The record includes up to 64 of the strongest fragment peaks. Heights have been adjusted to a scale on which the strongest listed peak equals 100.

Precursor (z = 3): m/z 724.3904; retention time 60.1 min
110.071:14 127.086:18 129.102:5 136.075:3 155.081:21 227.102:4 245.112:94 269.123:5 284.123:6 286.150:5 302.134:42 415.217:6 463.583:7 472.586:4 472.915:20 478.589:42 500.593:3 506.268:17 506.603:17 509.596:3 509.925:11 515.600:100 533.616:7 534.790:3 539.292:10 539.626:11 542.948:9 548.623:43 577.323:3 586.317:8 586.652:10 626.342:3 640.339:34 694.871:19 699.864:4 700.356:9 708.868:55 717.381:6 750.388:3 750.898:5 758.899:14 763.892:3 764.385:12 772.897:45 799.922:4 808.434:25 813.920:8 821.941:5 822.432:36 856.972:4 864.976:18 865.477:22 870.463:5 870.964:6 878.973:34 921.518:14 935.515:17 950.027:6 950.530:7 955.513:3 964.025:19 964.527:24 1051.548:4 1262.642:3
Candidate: ERPRLWVMPNHQVLLGPE [confident]
Modifications: none
Calculated monoisotopic mass: 2170.1470 Da
Intensity explained: 52%
Taxon: Homo sapiens
Observed mass: 2170.149 Da
Ion assignments: imm. H = 110.07 | internal GP-CO = 127.09 | internal GP = 155.08 | y2-H2O = 227.10 | y2 = 245.11 | b2-NH3 = 269.12 | y3-H2O = 284.12 | b2 = 286.15 | y3 = 302.13 | y4 = 415.22 | b8 2+ = 534.79 | b10 2+ = 640.34 | b11-H2O 2+ = 699.86 | b11-NH3 2+ = 700.36 | b11 2+ = 708.87 | b12-H2O 2+ = 763.89 | b12-NH3 2+ = 764.39 | b12 2+ = 772.90 | b13-NH3 2+ = 813.92 | b13 2+ = 822.43 | b14-NH3 2+ = 870.46 | b14-NH3 2+ M+1 = 870.96 | b14 2+ = 878.97 | b15 2+ = 935.52 | b16-NH3 2+ = 955.51 | b16 2+ = 964.03 | b16 2+ M+1 = 964.53 | b8-NH3 = 1051.55 | b10-NH3 = 1262.64

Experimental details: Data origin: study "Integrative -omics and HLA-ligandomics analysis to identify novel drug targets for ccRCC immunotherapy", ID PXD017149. The material is from Homo sapiens. Sample details: material: tumor tissue; clinical group: clear cell renal cell carcinoma; extract: HLA class II peptides (Tü39 and L243 immunoprecipitation). Was there a digestion step? No, the peptides were measured without protease treatment. The measurements used LTQ Orbitrap as the mass spectrometer and HCD for fragmentation.